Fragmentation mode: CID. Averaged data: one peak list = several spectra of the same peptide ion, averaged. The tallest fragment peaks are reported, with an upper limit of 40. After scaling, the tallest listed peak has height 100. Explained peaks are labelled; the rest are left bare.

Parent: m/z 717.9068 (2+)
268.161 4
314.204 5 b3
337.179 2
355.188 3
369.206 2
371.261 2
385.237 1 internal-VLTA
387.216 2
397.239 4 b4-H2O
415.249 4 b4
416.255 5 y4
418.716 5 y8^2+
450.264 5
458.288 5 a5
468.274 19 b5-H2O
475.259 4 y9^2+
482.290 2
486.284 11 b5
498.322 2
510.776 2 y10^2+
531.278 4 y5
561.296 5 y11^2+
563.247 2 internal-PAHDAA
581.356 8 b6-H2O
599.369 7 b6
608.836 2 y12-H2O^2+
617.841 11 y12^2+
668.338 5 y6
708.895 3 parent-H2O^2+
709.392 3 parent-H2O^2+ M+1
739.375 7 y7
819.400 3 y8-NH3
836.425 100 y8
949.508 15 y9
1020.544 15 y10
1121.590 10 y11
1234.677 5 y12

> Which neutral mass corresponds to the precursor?
1433.799 Da; that is (m/z − 1.00728) times 2.

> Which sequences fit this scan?
TVLTALPAHDAAVR
Conf.: 99%
Also possible: none in contention

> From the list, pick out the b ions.
b3, b4, b5 and b6.

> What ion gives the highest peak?
Ion y8 is the peak at m/z 836.425: the last 8 residues (PAHDAAVR), charge 1+.

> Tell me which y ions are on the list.
y4, y5, y6, y7, y8, y9, y10, y11 and y12.

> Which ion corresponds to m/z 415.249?
The ion at m/z 415.249 is b4, corresponding to the first 4 residues (TVLT), charge 1+.